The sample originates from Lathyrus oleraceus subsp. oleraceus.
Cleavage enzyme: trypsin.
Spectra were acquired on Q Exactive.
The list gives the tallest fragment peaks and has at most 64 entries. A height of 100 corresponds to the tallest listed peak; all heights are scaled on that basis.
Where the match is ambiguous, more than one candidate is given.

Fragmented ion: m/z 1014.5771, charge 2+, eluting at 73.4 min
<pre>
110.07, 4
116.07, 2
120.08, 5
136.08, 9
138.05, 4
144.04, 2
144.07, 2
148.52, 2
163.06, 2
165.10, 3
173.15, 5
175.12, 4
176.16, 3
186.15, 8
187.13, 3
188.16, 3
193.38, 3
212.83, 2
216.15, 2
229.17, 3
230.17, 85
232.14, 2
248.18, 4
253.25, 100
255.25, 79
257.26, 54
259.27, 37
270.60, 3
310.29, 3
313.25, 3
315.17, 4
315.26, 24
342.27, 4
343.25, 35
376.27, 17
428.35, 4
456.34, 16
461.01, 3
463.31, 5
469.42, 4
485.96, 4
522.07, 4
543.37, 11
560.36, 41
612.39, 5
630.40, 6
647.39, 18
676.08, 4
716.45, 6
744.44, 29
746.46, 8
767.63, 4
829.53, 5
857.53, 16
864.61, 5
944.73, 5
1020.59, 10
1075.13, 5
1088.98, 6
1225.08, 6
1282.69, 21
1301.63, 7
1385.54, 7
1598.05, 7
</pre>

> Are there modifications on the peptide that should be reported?
Yes. Modification list: a TMT 6/10/11-plex tag on the N-terminus and a TMT 6/10/11-plex tag on K14.

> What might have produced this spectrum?
[TMT6plex]-ILSSNLYFDVSPSK[TMT6plex]
Confidence: 99%
Also possible: none close

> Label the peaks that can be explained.
- 376.27: y1
- 463.31: y2
- 560.36: y3
- 647.39: y4
- 746.46: y5
- 343.25: b1
- 456.34: b2
- 543.37: b3
- 630.40: b4
- 744.44: b5
- 857.53: b6
- 1020.59: b7
- 1282.69: b9
- 612.39: b4-H2O
- 315.26: a1
- 428.35: a2
- 716.45: a5
- 829.53: a6
- 315.17: internal-SNL
- 120.08: immonium F
- 136.08: immonium Y
- 230.17: intact tag

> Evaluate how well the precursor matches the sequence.
The calculated value is m/z 1014.5745, and the resulting error is +2.5 ppm.

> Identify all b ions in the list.
b1, b2, b3, b4, b5, b6, b7 and b9.